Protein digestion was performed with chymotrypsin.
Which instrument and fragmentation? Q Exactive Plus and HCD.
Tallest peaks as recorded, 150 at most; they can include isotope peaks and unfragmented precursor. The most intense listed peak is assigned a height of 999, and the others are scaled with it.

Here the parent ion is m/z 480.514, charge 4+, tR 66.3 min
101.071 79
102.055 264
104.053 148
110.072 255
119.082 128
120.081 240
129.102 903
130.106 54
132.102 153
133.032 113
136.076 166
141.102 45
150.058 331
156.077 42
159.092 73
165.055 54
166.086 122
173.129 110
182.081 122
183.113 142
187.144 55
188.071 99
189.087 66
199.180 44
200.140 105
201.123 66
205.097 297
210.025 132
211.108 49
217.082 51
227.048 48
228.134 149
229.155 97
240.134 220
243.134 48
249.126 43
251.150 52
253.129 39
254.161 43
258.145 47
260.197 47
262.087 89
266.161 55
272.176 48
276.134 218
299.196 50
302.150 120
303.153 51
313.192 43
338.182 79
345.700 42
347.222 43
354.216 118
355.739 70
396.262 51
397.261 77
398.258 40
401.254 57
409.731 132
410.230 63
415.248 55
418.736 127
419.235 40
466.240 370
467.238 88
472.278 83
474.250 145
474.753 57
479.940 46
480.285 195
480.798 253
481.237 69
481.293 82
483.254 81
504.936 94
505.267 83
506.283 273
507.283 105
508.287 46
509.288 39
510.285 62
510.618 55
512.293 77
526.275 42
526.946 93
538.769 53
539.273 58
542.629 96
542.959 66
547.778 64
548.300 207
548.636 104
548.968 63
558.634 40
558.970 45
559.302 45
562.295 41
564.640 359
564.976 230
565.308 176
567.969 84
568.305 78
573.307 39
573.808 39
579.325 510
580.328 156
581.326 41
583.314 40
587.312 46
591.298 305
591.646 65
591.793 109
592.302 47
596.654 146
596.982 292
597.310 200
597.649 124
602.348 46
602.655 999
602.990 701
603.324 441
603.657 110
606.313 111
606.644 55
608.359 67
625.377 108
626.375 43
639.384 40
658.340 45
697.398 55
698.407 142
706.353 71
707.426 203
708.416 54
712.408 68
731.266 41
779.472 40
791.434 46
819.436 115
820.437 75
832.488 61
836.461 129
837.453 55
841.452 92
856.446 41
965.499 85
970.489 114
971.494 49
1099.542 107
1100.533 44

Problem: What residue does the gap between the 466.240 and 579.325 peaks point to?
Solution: The peaks are 113.085 apart, matching leucine or isoleucine (L/I) with residue mass 113.084.

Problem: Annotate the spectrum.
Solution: 101.071 (imm(Q)) | 102.055 (imm(E)) | 136.076 (imm(Y)) | 182.081 (y1) | 200.140 (a2) | 211.108 (b2-17) | 228.134 (b2) | 313.192 (b5^2) | 338.182 (y2) | 345.700 (y5-17^2) | 354.216 (y5^2) | 409.731 (y6-18^2) | 410.230 (y6-18^2 iso1) | 418.736 (y6^2) | 419.235 (y6^2 iso1) | 466.240 (y3) | 474.250 (y7-18^2) | 474.753 (y7-18^2 iso1) | 483.254 (y7^2) | 512.293 (int NLRQ) | 526.946 (y12^3) | 538.769 (y8-18^2) | 539.273 (y8-18^2 iso1) | 547.778 (y8^2) | 562.295 (y4-17) | 564.640 (y13^3) | 564.976 (y13^3 iso1) | 565.308 (y13^3 iso2) | 579.325 (y4) | 580.328 (y4 iso1) | 591.298 (y9^2) | 602.655 (y14^3) | 602.990 (y14^3 iso1) | 603.324 (y14^3 iso2) | 603.657 (y14^3 iso3) | 625.377 (b5) | 707.426 (y5) | 791.434 (b13^2) | 819.436 (y6-17) | 820.437 (y6-17 iso1) | 836.461 (y6) | 837.453 (y13-18^2) | 965.499 (y7)

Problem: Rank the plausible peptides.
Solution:
1. INLRQLSEEEKIQRY - firm, 99%

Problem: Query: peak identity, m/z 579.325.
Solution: m/z: 579.325 | Ion: y4 | Description: the last 4 residues (IQRY), charge 1+